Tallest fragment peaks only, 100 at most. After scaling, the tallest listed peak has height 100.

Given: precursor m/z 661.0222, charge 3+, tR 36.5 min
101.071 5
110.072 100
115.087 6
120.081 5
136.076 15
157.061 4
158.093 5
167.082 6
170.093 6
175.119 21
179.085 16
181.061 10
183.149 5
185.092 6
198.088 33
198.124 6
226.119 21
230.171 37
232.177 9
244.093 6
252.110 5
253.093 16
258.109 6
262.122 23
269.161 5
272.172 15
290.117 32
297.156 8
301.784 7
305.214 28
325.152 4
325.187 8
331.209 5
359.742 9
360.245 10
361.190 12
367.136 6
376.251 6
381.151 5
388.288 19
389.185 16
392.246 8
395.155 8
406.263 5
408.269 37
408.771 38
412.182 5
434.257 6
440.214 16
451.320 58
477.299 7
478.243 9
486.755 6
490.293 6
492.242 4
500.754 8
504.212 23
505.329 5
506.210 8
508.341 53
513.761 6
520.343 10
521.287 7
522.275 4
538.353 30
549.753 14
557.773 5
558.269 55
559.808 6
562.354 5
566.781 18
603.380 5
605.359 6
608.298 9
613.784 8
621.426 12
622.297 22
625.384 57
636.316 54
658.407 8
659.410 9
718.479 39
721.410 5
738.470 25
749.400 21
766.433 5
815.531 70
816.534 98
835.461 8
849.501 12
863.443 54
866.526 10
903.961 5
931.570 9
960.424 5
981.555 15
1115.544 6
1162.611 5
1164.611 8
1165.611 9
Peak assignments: 110.072 [H immonium]; 451.320 [y1]; 625.384 [y3]; 558.269 [b7++]; 863.443 [b5]; 636.316 [b3]; 538.353 [y2]; 305.214 [whole tag]; 738.470 [y4]; 622.297 [b8++]; 749.400 [b4]; 981.555 [y6]; 549.753 [b7-NH3++]; 849.501 [y5-NH3]; 520.343 [y2-H2O]; 866.526 [y5]; 613.784 [b8-NH3++]; 500.754 [b6++]; 392.246 [b1]; 521.287 [b2]; 559.808 [y7++]; 367.136 [internal-NHD]; 101.071 [Q immonium]; 381.151 [internal-HDQ]; 492.242 [b6-NH3++]
Interpretation: [TMTpro]-SEDLNHDQLSSK[TMTpro] (secure)
Modifications: a TMTpro tag on the N-terminus and a TMTpro tag on K12 | Formula: C71[13C]14H139N19[15N]4O30 | Calculated monoisotopic mass: 1980.0409 Da | Precursor mass error: +1.9 ppm | Intensity explained: 38% | Bond coverage: 11 of 11 | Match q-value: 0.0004 | Observed mass: 1980.045 Da

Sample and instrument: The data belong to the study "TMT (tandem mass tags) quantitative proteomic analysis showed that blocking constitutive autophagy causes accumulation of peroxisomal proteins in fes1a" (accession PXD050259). Source species: Arabidopsis thaliana. Conditions of this sample: material: seedlings; medium: MS solid medium. Peptides were generated by digestion with trypsin. The measurements used Q Exactive HF as the mass spectrometer and HCD for fragmentation.